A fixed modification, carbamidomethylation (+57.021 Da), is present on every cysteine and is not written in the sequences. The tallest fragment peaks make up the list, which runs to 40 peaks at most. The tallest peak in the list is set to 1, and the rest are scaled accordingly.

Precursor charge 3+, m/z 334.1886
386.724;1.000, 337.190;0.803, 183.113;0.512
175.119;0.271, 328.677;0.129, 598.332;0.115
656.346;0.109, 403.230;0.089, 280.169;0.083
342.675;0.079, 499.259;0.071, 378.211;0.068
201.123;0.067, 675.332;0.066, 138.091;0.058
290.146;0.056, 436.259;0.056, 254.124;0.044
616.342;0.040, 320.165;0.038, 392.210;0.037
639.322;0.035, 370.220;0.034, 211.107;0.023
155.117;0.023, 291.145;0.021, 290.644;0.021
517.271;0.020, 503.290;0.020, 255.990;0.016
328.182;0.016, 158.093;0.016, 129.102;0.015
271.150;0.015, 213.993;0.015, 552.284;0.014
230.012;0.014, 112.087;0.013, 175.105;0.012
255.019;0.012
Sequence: EVVNRLDR (99%)
Modifications: none | From protein: High mobility group protein 20A (HMG20A, Q9NP66) | Position in protein: 340-347 | Measured neutral mass: 999.544 Da | Residues the ladder does not order: none
Interpreted peaks: y6++ at 386.724; y5++ at 337.190; y1 at 175.119; y5-NH3++ at 328.677; b5 at 598.332; y5-NH3 at 656.346; y3 at 403.230; y4++ at 280.169; int. NRLD at 499.259; y6-NH3++ at 378.211; a2 at 201.123; y2 at 290.146; y7++ at 436.259; int. VNR at 370.220; b2-H2O at 211.107; b3 at 328.182; y1-NH3 at 158.093; int. NR at 271.150; immonium R-NH3 at 112.087

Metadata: Sample: Homo sapiens. The protease used was trypsin. Fragmented by HCD.